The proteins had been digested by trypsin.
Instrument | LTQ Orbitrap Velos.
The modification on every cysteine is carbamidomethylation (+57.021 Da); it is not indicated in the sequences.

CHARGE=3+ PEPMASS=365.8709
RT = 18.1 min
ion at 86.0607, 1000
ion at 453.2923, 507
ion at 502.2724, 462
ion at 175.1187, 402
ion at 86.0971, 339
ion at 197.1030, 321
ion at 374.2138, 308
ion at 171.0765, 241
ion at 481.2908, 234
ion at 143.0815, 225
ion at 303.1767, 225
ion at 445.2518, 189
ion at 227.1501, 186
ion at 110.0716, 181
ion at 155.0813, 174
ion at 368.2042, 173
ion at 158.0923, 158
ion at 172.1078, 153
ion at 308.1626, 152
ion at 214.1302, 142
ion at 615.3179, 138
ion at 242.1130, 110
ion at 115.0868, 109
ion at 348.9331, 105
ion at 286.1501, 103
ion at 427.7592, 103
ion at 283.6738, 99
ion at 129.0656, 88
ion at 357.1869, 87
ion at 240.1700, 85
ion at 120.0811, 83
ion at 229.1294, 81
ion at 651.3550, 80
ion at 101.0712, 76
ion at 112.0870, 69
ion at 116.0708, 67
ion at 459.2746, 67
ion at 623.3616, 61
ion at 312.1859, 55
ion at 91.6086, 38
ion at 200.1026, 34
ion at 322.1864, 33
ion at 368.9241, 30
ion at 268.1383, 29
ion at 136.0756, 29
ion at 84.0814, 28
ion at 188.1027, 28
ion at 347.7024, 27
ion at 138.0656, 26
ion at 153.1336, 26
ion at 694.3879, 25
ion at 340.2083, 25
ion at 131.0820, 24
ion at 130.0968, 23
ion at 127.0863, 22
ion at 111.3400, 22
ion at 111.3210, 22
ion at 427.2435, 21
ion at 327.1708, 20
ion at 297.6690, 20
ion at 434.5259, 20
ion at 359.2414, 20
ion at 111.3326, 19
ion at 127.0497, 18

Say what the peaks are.
imm(L/I): 86.0971
GA-CO internal: 101.0712
imm(R-NH3): 112.0870
AA-CO internal: 115.0868
PG-CO internal: 127.0863
GA internal: 129.0656
AA internal: 143.0815
PG internal: 155.0813
y1-NH3: 158.0923
P[Oxidation]G internal: 171.0765
y1: 175.1187
b2-NH3: 197.1030
GAA internal: 200.1026
b2: 214.1302
y2-NH3: 229.1294
P[Oxidation]GA internal: 242.1130
y3-NH3: 286.1501
b6++: 297.6690
y3: 303.1767
y7++: 308.1626
a4: 340.2083
y4-NH3: 357.1869
b4: 368.2042
y4: 374.2138
y5: 445.2518
a5: 453.2923
b5: 481.2908
y6: 502.2724
y7: 615.3179
a7: 623.3616
b7: 651.3550

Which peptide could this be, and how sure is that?
GRPGLP[Oxidation]GAAGAR (fairly confident, 90%)

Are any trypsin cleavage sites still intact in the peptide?
No, none.